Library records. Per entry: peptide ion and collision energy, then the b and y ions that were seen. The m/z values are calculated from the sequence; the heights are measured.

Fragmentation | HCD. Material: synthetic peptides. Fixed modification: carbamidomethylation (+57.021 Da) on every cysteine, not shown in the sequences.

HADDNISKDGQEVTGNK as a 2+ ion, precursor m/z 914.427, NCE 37
147.113 11 y1
209.103 100 b2
261.156 17 y2
318.177 41 y3
324.130 32 b3
419.225 59 y4
439.157 25 b4
518.293 18 y5
553.200 37 b5
666.284 57 b6
753.316 12 b7
832.416 21 y8
947.443 18 y9
1075.538 14 y10
1162.570 31 y11

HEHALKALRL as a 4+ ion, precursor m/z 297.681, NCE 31
132.102 3 y1
202.587 28 b3^2
238.106 10 b4^2
263.145 3 b7^3
267.109 40 b2
288.203 100 y2
294.648 5 b5^2
300.713 4 y5^2
307.871 1 y8^3
401.287 59 y3
404.168 30 b3
472.324 62 y4
475.205 30 b4
588.289 7 b5
600.419 27 y5
713.503 2 y6

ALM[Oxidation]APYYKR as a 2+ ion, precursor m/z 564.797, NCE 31
175.119 10 y1
185.128 19 b2
303.214 3 y2
332.164 28 b3
363.700 12 y5^2
399.219 3 y6^2
403.201 5 b4
466.277 4 y3
472.737 34 y7^2
500.254 1 b5
529.279 12 y8^2
629.341 5 y4
663.317 1 b6
726.393 100 y5
797.430 58 y6
944.466 28 y7

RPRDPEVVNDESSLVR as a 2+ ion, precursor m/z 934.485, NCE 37
175.119 37 y1
254.161 16 b2
410.262 12 b3
525.289 29 b4
561.336 18 y5
589.799 15 b10^2
690.378 57 y6
807.908 13 y14^2
856.434 25 y15^2
1178.591 13 b10
1343.680 100 y12

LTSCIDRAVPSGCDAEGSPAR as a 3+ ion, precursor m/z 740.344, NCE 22
175.119 1 y1
215.139 10 b2
246.156 1 y2
302.171 1 b3
308.656 1 y6^2
343.209 5 y3
344.175 1 y7^2
401.688 1 y8^2
423.711 1 b7^2
430.241 2 y4
459.229 16 b8^2
462.202 1 b4
481.703 2 y9^2
487.262 14 y5
508.763 24 b9^2
510.214 1 y10^2
553.730 1 y11^2
557.290 3 b10^2
575.286 1 b5
600.806 2 b11^2
602.257 100 y12^2
616.305 9 y6
629.316 1 b12^2
651.791 4 y13^2
687.342 6 y7
690.313 1 b6
709.332 2 b13^2
765.360 1 y15^2
766.845 2 b14^2
802.364 10 b15^2
802.369 10 y8
822.873 3 y16^2
846.414 1 b7
866.885 2 b16^2
879.415 3 y17^2
895.396 1 b17^2
917.451 8 b8
938.912 1 b18^2
959.431 3 y18^2
962.400 2 y9
1002.947 13 y19^2
1016.519 37 b9
1019.421 3 y10
1053.471 2 y20^2
1106.453 3 y11
1200.604 1 b11
1203.506 24 y12
1257.626 1 b12
1417.656 1 b13

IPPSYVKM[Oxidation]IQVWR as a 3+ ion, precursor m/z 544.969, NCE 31
175.119 6 y1
181.103 1 y2^2
211.144 20 b2
351.208 1 y5^2
361.198 6 y2
393.231 1 b7^2
424.726 2 y6^2
460.267 8 y3
466.749 1 b8^2
488.773 5 y7^2
538.308 4 y8^2
588.325 14 y4
619.839 8 y9^2
636.855 1 b11^2
663.355 16 y10^2
701.409 12 y5
711.882 100 y11^2
729.894 1 b12^2
760.408 19 y12^2
785.456 3 b7
848.445 8 y6
976.540 9 y7
1075.608 3 y8
1238.671 1 y9
1325.703 1 y10

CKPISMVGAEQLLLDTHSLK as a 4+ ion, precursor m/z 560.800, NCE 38
147.113 43 y1
260.197 7 y2
289.133 17 b2
347.229 26 y3
359.175 6 b6^2
407.227 6 y7^2
437.220 6 b8^2
463.769 5 y8^2
484.288 29 y4
585.336 55 y5
586.302 37 b5
601.289 6 b11^2
700.362 62 y6
717.342 52 b6
813.446 100 y7
816.411 5 b7
926.531 74 y8
1039.615 34 y9
1167.673 5 y10

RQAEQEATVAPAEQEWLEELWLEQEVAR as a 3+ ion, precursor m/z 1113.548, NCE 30
175.119 23 y1
246.156 23 y2
345.224 15 y3
474.267 16 y4
485.247 7 b4
542.773 5 b10^2
602.326 31 y5
613.305 5 b5
731.368 57 y6
742.348 14 b6
813.385 17 b7
819.890 15 b15^2
844.452 69 y7
912.929 10 b16^2
914.433 19 b8
969.471 13 b17^2
979.486 6 y15^2
1013.501 67 b9
1030.532 94 y8
1084.538 100 b10
1098.514 11 b19^2
1143.616 28 y9
1252.628 8 b12
1272.658 28 y10
1381.671 14 b13
1401.701 44 y11
1514.785 19 y12
1638.772 10 b15

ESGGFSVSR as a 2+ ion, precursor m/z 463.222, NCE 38
175.119 17 y1
217.082 2 b2
224.629 1 y4^2
262.151 25 y2
298.164 2 y5^2
361.219 23 y3
448.251 100 y4
595.320 22 y5
652.341 18 y6
709.363 40 y7
796.395 12 y8

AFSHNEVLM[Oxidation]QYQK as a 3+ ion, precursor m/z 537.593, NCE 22
147.113 26 y1
219.113 12 b2
275.171 7 y2
343.648 15 b6^2
357.168 21 y5^2
393.182 32 b7^2
413.710 51 y6^2
438.235 15 y3
449.725 20 b8^2
463.244 4 y7^2
523.242 22 b9^2
566.293 37 y4
587.271 15 b10^2
653.316 2 y10^2
668.803 18 b11^2
686.289 54 b6
696.832 100 y11^2
713.329 94 y5
732.832 13 b12^2
770.367 28 y12^2
785.358 87 b7
826.413 89 y6
898.442 24 b8
925.481 5 y7
1045.477 9 b9
1168.567 2 y9
1173.536 2 b10

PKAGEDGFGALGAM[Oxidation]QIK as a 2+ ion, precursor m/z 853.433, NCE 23
147.113 15 y1
226.155 95 b2
260.197 12 y2
297.192 34 b3
354.214 12 b4
483.256 30 b5
598.283 100 b6
606.328 13 y5
655.305 18 b7
663.349 63 y6
723.838 28 b15^2
740.859 15 y15^2
780.380 32 b16^2
802.373 36 b8
804.906 34 y16^2
904.492 37 y9
930.432 27 b10
1043.516 48 b11
1108.582 62 y11
1409.673 21 y14
1480.710 35 y15